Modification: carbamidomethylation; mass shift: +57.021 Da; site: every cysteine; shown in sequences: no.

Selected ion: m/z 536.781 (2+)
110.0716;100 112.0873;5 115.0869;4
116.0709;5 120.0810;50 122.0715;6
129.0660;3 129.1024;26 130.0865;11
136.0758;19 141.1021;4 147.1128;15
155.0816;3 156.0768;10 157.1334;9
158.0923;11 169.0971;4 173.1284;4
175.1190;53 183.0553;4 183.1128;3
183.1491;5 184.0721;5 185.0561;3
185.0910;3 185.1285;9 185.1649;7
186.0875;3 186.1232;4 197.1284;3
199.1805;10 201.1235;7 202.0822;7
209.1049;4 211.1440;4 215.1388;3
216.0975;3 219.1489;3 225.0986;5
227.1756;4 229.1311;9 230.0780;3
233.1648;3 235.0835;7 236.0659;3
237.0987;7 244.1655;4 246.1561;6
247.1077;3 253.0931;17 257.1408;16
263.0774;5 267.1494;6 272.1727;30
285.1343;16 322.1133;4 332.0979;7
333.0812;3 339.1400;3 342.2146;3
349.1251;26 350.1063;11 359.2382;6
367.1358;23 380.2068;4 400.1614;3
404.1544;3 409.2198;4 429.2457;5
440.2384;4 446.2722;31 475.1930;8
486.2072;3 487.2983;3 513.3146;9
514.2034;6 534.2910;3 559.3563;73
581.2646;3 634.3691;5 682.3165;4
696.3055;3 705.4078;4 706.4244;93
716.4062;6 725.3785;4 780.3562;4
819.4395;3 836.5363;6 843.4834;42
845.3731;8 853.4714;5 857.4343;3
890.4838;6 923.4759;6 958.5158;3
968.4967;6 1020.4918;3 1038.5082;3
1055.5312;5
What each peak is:
- 175.1190: y_1
- 246.1561: y_2
- 359.2382: y_3
- 446.2722: y_4
- 559.3563: y_5
- 706.4244: y_6
- 843.4834: y_7
- 958.5158: y_8
- 230.0780: b_2
- 367.1358: b_3
- 514.2034: b_4
- 158.0923: y_1-NH3
- 229.1311: y_2-NH3
- 342.2146: y_3-NH3
- 429.2457: y_4-NH3
- 349.1251: b_3-H2O
- 350.1063: b_3-NH3
- 696.3055: b_6-H2O
- 202.0822: a_2
- 339.1400: a_3
- 486.2072: a_4
- 157.1334: int. LA-CO
- 173.1284: int. LS-CO
- 183.1128: int. LS-H2O
- 185.1285: int. LA
- 201.1235: int. LS
- 225.0986: int. DH-CO
- 253.0931: int. DH
- 257.1408: int. HF-CO
- 285.1343: int. HF
- 400.1614: int. DHF
- 110.0716: H immonium
- 112.0873: R-NH3 immonium
- 120.0810: F immonium
Match: NDHFLSLAR (99%)
Modifications: none
Theoretical neutral mass: 1071.5461 Da
Bond coverage: 8 of 8
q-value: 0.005
Specificity: one end was not made by the enzyme
Residues the ladder does not order: none

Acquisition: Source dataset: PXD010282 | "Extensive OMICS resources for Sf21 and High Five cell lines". Species listed for the study: Spodoptera frugiperda and Trichoplusia ni. Conditions of this sample: strain: Sf21; material: cells; extract: tryptic peptides, high pH reversed-phase prefractionated; method: MaxQuant Andromeda peak list, HCD FTMS. Digestion was done with trypsin. Multiply charged fragments may be listed at their singly charged m/z, since the data were charge-deconvoluted.